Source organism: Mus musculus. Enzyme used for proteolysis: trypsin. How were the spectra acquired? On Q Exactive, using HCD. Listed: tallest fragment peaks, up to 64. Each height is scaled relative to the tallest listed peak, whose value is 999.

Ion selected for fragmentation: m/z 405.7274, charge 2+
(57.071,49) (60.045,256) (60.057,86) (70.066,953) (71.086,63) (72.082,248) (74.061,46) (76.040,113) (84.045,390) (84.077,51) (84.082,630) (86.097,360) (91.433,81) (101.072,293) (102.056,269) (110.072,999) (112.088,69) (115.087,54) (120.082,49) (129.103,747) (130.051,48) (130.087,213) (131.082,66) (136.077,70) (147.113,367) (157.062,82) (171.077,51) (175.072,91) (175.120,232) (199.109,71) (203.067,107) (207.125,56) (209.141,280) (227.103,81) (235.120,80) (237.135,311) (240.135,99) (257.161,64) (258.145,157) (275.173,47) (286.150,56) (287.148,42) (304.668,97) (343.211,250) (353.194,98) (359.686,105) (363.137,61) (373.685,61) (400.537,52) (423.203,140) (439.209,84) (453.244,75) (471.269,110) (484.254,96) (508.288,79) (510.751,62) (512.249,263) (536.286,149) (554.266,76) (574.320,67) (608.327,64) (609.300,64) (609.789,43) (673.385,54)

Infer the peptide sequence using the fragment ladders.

With m/z 405.7274 and charge 2+, the precursor has a neutral mass of 809.440 Da.

y ladder (C-terminus first), start = water + proton (19.018):
y1 147.113: +128.095 = K
y2 275.173: +128.060 = Q
y? 574.320: +299.147 = possibly L/I + W (order not shown)
y? 673.385: +99.065 = V
Between the last y ion and the whole peptide (MH+): 137.06 = H

b series, N-terminal residue first, counted from a proton (1.007):
b2 237.135: +236.128 = possibly H + V (order not shown)
b? 423.203: +186.068 = possibly W, or A + D, or E + G (order not shown)
b? 536.286: +113.083 = L/I
(MH+ - H2O) less the final b ion: 256.15 = possibly K + Q (order not shown)

These singly charged ions give only part of the sequence: HV<186.068>LQK. L is written for L/I.

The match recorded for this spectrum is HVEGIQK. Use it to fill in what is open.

Gap 186.068 -> EG (186.064)
The peptide's calculated mass is 809.440 Da.

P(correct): 98%
Identified fragments: Imm-V (72.082), Imm-E-H2O (84.045), Imm-K-NH3 (84.082), Imm-L/I (86.097), Imm-Q (101.072), Imm-E (102.056), Imm-H (110.072), y1-H2O (129.103), y1-NH3 (130.087), y1 (147.113), a2 (209.141), b2 (237.135), y2-H2O (257.161), y2-NH3 (258.145), y2 (275.173), b4 (423.203), a5 (508.288), b5 (536.286), y5 (574.320), y6 (673.385)